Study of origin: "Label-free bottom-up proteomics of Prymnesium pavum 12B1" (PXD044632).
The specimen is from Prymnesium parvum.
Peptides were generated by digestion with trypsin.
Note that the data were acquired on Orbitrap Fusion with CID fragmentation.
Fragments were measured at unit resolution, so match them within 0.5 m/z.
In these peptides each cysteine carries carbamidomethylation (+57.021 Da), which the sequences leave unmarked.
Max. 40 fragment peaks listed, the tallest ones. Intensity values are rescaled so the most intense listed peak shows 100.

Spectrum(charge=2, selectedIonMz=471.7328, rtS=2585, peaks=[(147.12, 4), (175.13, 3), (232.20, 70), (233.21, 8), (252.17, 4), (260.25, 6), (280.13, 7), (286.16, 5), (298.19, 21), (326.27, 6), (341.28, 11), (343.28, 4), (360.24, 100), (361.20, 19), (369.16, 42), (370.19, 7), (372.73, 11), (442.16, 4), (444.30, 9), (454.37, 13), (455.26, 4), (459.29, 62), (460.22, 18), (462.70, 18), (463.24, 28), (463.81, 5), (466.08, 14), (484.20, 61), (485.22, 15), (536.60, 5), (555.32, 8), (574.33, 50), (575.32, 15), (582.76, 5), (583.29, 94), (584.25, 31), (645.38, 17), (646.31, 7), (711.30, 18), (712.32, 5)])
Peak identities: y1 +R at 175.13, y2 +G at 232.20, y3 +Q at 360.24, y4 +V at 459.29, y5 +D at 574.33, y6 +A at 645.38, y7 2+ +V at 372.73, b3 +(pyro)-QSV at 298.19, b4 +A at 369.16, b5 +D at 484.20, b6 +V at 583.29, b7 +Q at 711.30, y3-NH3 at 343.28, b3-H2O at 280.13, a6 at 555.32, precursor-H2O 2+ at 462.70, y3 13C at 361.20, b4 13C at 370.19, y4 13C at 460.22, b5 13C at 485.22, y5 13C at 575.32, b6 13C at 584.25, y6 13C at 646.31, b7 13C at 712.32
Peptide candidates:
* (pyro)-QSVADVQGR: very strong, 99%
PTMs: cyclisation to pyroglutamate on the N-terminus | Elemental formula: C38H63N13O15 | Theoretical neutral mass: 941.4567 Da | Explained intensity: 84% | Protein match: Plasma membrane ATPase (AB1Y20_014485, A0AB34IDV0) | Measured neutral mass: 941.451 Da | Order not fixed by the main ion series: Q1-S2